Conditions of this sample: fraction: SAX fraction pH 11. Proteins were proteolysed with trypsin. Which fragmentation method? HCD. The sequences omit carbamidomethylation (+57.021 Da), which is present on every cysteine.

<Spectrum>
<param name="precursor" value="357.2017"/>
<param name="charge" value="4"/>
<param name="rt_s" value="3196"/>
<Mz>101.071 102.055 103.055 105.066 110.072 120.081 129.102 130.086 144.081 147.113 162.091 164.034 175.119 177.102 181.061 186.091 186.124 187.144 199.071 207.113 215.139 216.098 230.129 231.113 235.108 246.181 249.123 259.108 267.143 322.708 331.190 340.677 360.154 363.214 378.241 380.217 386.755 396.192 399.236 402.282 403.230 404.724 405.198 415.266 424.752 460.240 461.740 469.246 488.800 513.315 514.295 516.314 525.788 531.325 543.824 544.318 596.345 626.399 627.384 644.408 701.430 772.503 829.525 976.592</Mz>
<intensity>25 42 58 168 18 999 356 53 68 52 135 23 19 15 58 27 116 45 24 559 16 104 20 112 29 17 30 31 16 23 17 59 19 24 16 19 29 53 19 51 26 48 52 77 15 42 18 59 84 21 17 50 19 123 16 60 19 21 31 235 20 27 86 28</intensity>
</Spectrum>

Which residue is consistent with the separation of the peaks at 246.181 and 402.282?
The spacing of 156.101 matches arginine (R), whose residue mass is 156.101.

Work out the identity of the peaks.
* 147.113 = y1
* 246.181 = y2
* 402.282 = y3
* 531.325 = y4
* 644.408 = y5
* 322.708 = y5^2
* 772.503 = y6
* 386.755 = y6^2
* 829.525 = y7
* 415.266 = y7^2
* 976.592 = y8
* 488.800 = y8^2
* 596.345 = y10^2
* 235.108 = b2
* 129.102 = y1-H2O
* 130.086 = y1-NH3
* 513.315 = y4-H2O
* 514.295 = y4-NH3
* 626.399 = y5-H2O
* 627.384 = y5-NH3
* 378.241 = y6-NH3^2
* 543.824 = y9-H2O^2
* 544.318 = y9-NH3^2
* 207.113 = a2
* 186.124 = int. GK
* 216.098 = int. SQ
* 399.236 = int. LER
* 101.071 = imm Q
* 102.055 = imm E
* 120.081 = imm F

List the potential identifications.
SFSQFGKLERVK
Confidence in the match: almost certain, 99%